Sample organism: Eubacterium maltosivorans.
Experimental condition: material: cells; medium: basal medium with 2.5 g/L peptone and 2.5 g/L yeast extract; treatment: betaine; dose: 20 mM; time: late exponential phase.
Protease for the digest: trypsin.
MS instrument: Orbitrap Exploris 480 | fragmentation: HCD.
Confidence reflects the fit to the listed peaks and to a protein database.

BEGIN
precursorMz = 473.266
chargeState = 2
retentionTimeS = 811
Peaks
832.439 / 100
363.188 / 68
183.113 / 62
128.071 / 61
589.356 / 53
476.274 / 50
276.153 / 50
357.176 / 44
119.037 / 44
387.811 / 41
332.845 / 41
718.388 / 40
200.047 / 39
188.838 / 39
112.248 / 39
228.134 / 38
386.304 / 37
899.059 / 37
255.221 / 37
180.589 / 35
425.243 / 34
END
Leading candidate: LNEILSEK [high, 99%]
Mods: none | Calculated mass: 944.5179 Da | Matched intensity: 45% | Bonds covered: 6 of 7 | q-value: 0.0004 | Precursor neutral mass: 944.517 Da | Order not fixed by the main ion series: E7-K8
Explained peaks: 276.153 y2 | 363.188 y3 | 476.274 y4 | 589.356 y5 | 718.388 y6 | 832.439 y7 | 228.134 b2 | 357.176 b3